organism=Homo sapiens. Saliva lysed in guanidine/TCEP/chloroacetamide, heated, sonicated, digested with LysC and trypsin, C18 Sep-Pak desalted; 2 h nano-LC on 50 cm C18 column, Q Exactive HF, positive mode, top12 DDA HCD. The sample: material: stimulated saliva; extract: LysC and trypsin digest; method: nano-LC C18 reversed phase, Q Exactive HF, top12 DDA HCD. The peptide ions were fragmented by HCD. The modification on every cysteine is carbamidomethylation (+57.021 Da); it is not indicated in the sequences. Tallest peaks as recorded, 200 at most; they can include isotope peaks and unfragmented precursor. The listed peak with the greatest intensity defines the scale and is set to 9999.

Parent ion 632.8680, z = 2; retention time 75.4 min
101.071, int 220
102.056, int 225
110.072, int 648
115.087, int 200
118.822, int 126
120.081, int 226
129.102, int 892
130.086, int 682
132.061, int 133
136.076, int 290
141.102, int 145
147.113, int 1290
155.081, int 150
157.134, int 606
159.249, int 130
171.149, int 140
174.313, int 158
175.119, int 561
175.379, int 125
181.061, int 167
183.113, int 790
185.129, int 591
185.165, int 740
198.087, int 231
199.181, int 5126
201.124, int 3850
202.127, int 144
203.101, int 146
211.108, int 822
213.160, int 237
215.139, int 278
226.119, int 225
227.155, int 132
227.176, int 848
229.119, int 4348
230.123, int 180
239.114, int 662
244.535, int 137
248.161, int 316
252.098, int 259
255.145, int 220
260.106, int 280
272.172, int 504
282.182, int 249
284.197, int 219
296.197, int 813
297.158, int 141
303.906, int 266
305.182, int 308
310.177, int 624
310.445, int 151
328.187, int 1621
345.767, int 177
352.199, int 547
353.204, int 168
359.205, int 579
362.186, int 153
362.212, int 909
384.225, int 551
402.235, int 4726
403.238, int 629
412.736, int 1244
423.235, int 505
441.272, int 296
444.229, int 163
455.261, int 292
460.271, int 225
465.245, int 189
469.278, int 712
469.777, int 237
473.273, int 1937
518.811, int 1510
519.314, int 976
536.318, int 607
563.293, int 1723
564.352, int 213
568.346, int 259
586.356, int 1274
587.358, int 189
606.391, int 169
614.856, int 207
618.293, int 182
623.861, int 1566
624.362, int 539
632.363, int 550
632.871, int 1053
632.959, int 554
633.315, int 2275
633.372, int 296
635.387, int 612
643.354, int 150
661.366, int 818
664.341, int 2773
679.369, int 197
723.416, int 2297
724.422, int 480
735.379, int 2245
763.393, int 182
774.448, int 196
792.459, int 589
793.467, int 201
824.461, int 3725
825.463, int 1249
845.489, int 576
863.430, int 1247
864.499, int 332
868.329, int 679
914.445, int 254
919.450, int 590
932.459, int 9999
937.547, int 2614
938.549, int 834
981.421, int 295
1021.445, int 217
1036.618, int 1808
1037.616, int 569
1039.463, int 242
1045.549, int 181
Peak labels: 402.235 = y4, 229.119 = b2, 201.124 = a2, 824.461 = y8, 937.547 = y9, 723.416 = y7, 473.273 = y5, 1036.618 = y10, 328.187 = b3, 623.861 = prec-H2O^2, 518.811 = y10^2, 147.113 = y1, 586.356 = y6, 825.463 = y8 isotope, 412.736 = y8^2, 632.871 = prec^2, 519.314 = y10^2 isotope, 362.212 = y7^2, 129.102 = y1-H2O, 938.549 = y9 isotope, 211.108 = b2-H2O, 661.366 = b6-H2O, 185.165 = internal VI-CO, 469.278 = y9^2, 130.086 = y1-NH3, 239.114 = internal TH, 110.072 = imm(H), 403.238 = y4 isotope, 310.177 = b3-H2O, 157.134 = internal LA-CO, 185.129 = internal LA, 792.459 = b7, 845.489 = b8-H2O, 1037.616 = y10 isotope, 384.225 = y4-H2O, 352.199 = internal ITH, 624.362 = prec-H2O^2 isotope, 423.235 = internal THLA, 724.422 = y7 isotope, 248.161 = y2, 305.182 = y3, 441.272 = b4, 633.372 = prec^2 isotope, 455.261 = y5-H2O, 215.139 = internal IT, 568.346 = y11^2, 282.182 = internal LAP, 213.160 = internal VI, 469.777 = y9^2 isotope, 102.056 = a1, 226.119 = internal APG, 460.271 = y9-H2O^2, 793.467 = b7 isotope, 774.448 = b7-H2O, 587.358 = y6 isotope, 230.123 = b2 isotope, 353.204 = internal ITH isotope, 155.081 = internal PG, 202.127 = a2 isotope
Interpretation: EVVITHLAPGTK
Reliability: confident
Other possibilities: n/a
Modifications: none; Molecular formula: C57H97N15O17; Precursor error: +2.2 ppm; Backbone bonds with an ion: 11 of 11; Order not shown by the fragments: none